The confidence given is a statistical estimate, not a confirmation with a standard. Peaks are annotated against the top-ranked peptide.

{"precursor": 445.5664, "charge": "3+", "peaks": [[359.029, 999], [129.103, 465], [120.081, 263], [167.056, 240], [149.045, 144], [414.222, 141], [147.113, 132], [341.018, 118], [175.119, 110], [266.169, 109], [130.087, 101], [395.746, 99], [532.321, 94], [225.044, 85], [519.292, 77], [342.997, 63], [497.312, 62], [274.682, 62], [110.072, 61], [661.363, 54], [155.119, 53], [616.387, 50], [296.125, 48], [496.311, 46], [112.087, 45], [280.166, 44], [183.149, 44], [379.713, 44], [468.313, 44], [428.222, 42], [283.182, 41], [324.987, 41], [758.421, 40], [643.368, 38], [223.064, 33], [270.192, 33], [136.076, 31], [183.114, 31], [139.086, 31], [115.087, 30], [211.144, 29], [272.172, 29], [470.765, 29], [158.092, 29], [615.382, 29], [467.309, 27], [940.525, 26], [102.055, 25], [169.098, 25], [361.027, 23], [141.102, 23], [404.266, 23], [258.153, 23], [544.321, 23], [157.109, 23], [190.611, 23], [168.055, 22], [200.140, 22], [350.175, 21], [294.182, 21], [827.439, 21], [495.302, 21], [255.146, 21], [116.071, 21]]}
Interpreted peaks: 147.113 = y1, 404.266 = y3, 532.321 = y4, 661.363 = y5, 758.421 = y6, 379.713 = y6 2+, 200.140 = b2, 129.103 = y1-H2O, 130.087 = y1-NH3, 258.153 = y4-NH3 2+, 827.439 = y7-H3PO4, 414.222 = y7-H3PO4 2+, 940.525 = y8-H3PO4, 470.765 = y8-H3PO4 2+, 519.292 = y9-H3PO4 2+, 183.114 = b2-NH3, 280.166 = b3-NH3, 102.055 = immonium E, 112.087 = immonium R-NH3
Best hit: KAPLS(+79.97)PEQTRK
P(correct): 99%
Mods: phosphorylation on S5; Formula: C54H96N17O20P; Error: +1.4 ppm; Cleavages seen: 6 of 10; Source protein: Pinin/SDK/MemA protein domain-containing protein (NCU00349, Q7RZL6); Protein positions: 128-138; Species: Neurospora crassa; Measured neutral mass: 1333.677 Da

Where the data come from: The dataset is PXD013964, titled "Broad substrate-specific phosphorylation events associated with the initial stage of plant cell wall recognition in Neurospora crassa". Species sampled: Neurospora crassa. The sample: strain: FGSC 2489; genotype: wild type; medium: Vogel's salts, pre-grown on 2% sucrose; treatment: D-galacturonic acid + L-rhamnose; dose: 1 mM each; time: 2 minute; extract: IMAC phosphopeptide enrichment. Protein digestion was performed with trypsin. Acquisition was done on Q Exactive.